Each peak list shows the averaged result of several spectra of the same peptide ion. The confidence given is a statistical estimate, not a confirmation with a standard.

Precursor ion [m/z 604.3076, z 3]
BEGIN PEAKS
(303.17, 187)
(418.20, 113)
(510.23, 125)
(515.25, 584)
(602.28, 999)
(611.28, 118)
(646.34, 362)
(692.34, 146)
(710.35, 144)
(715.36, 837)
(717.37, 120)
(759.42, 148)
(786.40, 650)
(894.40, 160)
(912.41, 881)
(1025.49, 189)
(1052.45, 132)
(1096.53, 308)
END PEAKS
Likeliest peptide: SVHWTVSDIALSPDQR (confident, 99%)
Formula: C79H123N23O26
Monoisotopic mass: 1809.9010 Da
Matched intensity: 88%
Residues the ladder does not order: S1-W4, S7-D8, Q15-R16
Assignments:
- y2, 303.17
- y3, 418.20
- b4, 510.23
- y4, 515.25
- y5, 602.28
- b5, 611.28
- b6-H2O, 692.34
- b6, 710.35
- y6, 715.36
- y7, 786.40
- b8-H2O, 894.40
- b8, 912.41
- b9, 1025.49
- b10, 1096.53

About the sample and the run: organism=Zea mays. For these spectra the fragmentation method was CID.